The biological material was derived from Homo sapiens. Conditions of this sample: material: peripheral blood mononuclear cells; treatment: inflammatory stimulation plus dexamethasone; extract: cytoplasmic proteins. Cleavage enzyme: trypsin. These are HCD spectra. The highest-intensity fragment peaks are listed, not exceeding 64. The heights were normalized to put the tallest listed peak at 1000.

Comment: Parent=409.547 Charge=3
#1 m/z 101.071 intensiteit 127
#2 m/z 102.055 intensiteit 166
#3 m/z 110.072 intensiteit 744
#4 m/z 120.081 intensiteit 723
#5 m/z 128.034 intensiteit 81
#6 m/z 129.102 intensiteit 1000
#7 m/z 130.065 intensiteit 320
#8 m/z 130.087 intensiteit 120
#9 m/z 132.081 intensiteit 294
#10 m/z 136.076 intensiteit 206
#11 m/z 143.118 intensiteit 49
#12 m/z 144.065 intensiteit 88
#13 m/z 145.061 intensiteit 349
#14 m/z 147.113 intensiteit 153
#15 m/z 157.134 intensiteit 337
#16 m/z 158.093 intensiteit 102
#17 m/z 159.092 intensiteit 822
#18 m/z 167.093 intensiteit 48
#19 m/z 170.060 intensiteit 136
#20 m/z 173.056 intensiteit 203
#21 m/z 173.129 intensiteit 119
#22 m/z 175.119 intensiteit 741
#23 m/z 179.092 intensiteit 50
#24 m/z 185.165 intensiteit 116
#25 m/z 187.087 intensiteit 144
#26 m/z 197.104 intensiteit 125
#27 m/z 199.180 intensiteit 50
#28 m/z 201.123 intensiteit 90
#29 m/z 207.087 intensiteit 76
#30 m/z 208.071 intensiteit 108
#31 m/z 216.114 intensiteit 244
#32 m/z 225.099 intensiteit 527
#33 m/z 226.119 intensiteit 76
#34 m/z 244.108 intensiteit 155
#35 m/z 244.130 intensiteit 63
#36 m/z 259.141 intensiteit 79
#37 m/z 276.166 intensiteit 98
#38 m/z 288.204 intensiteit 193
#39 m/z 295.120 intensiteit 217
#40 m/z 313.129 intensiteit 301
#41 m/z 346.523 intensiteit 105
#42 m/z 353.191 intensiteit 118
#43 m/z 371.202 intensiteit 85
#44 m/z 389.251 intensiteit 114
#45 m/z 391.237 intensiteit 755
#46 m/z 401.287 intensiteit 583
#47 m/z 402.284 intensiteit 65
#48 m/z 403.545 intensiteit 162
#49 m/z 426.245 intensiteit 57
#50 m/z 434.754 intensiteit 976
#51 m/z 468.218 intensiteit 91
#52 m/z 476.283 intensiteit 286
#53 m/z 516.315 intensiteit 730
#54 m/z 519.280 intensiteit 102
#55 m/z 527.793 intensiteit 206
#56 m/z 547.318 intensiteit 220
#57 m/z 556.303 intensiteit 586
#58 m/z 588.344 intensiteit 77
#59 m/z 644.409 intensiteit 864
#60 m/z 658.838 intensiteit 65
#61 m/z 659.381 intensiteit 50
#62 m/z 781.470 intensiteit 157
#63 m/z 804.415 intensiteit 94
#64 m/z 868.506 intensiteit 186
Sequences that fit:
* N[+0.9840]GWSHKDLLR, very high, 99%
Elemental formula: C54H83N17O16
Monoisotopic mass: 1225.6204 Da
Matched intensity: 61%
Protein: RNA-binding protein RO60 (RO60, P10155)
Precursor neutral mass: 1225.619 Da
Order taken from the database: none
Interpreted peaks: 434.754 [y7^2] | 644.409 [y5] | 159.092 [immonium W] | 391.237 [y6^2] | 110.072 [immonium H] | 175.119 [y1] | 516.315 [y4] | 556.303 [y9^2] | 401.287 [y3] | 225.099 [internal SH] | 145.061 [a2] | 216.114 [internal GW-28] | 527.793 [y8^2] | 173.056 [b2] | 288.204 [y2] | 868.506 [y7] | 403.545 [prec-18^3] | 781.470 [y6] | 244.108 [internal GW] | 197.104 [internal SH-28] | 353.191 [internal SHK] | 158.093 [y1-17] | 519.280 [y8-17^2] | 468.218 [internal SHKD] | 371.202 [y9^3] | 207.087 [internal SH-18] | 244.130 [internal KD] | 426.245 [y7-17^2]